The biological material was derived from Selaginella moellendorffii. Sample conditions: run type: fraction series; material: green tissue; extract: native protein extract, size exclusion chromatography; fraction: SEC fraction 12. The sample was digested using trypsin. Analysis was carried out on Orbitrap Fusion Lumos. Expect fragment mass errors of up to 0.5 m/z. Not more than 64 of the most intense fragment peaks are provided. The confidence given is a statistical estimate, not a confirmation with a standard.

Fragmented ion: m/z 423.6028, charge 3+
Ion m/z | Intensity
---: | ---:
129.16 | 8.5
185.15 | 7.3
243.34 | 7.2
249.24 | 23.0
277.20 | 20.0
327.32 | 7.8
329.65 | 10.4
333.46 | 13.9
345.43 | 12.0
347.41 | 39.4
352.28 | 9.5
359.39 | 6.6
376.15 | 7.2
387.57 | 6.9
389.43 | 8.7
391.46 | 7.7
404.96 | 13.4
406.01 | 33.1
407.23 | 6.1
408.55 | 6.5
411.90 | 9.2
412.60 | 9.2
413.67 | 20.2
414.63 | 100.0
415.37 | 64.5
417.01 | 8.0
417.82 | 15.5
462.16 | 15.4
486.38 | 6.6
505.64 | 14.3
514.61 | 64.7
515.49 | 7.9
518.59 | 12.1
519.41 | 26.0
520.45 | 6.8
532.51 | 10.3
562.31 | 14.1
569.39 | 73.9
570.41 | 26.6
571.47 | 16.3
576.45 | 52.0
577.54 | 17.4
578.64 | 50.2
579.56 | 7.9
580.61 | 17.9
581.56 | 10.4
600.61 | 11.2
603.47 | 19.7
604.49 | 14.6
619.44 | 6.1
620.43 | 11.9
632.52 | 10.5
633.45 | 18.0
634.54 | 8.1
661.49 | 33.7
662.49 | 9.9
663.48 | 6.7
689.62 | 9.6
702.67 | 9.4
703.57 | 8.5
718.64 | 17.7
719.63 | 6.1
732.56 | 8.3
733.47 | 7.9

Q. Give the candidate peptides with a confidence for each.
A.
1) LKKPLLGGDLSK (almost certain, 99%)

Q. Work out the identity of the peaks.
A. 129.16 y1-H2O, 345.43 y7^2, 347.41 y3 or b6^2, 376.15 b7^2, 417.82 precursor-H2O^3, 462.16 b9^2 or y4, 514.61 y10^2, 518.59 b10^2, 519.41 y5, 520.45 y5 13C, 562.31 b11^2, 576.45 y6, 577.54 y6 13C, 578.64 y11^2, 580.61 b5, 689.62 y7